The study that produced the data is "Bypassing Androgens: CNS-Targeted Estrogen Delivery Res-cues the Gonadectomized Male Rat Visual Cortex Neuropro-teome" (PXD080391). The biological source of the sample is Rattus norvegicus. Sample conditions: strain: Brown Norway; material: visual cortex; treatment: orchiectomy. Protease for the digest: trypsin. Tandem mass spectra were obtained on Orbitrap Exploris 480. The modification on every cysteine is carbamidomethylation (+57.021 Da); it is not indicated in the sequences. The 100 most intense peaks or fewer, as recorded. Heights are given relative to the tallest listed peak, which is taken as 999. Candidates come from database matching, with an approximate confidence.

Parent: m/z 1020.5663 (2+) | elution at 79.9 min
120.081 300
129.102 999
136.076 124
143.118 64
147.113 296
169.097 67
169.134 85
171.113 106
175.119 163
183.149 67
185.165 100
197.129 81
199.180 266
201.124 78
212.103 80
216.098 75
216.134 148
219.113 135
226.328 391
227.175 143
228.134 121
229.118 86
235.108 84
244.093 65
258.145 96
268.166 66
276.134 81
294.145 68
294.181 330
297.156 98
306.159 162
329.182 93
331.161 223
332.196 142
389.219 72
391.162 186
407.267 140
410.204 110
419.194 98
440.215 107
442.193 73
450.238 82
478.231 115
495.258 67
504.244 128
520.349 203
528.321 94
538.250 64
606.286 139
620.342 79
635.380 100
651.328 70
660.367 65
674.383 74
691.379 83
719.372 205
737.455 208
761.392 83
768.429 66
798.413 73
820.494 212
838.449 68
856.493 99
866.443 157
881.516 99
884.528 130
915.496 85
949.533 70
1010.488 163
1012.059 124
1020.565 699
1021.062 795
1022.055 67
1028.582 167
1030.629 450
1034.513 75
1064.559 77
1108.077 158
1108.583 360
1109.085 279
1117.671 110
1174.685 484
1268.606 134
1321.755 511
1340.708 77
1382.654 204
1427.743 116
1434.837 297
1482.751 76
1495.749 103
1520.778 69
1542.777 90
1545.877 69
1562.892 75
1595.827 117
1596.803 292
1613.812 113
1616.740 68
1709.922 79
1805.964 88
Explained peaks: 129.102 (y1-H2O) | 1021.062 (prec++ M+1) | 1020.565 (prec++) | 1321.755 (y12) | 1174.685 (y11) | 1030.629 (y9) | 294.181 (y2) | 120.081 (immonium F) | 1434.837 (y13) | 147.113 (y1) | 331.161 (b3) | 820.494 (y7) | 719.372 (b6) | 520.349 (y4) | 391.162 (DFQ internal) | 1010.488 (b9) | 866.443 (b7) | 216.134 (b2) | 407.267 (y3) | 606.286 (b5) | 504.244 (DFQL internal) | 478.231 (b4) | 1117.671 (y10) | 635.380 (y5) | 691.379 (a6) | 450.238 (a4) | 1562.892 (y14) | 389.219 (FQL internal) | 1520.778 (b14) | 1545.877 (y14-NH3) | 838.449 (a7) | 268.166 (PLG internal)
Sequence: SKDFQLFGSPLGKDLLFK
Probability correct: 99%
Lower-ranked matches: n/a
PTMs: none; Formula: C97H150N22O26; Theoretical neutral mass: 2039.1092 Da; Intensity explained: 51%; Precursor neutral mass: 2039.118 Da
Probably co-isolated: LGGSLADSYLDEGFLLDKK, charge 2, m/z 1021.03; its peaks: 171.113 (b2) | 228.134 (b3) | 949.533 (y8) | 1064.559 (y9) | 1340.708 (y11) | 1427.743 (y12) | 1542.777 (y13) | 1613.812 (y14)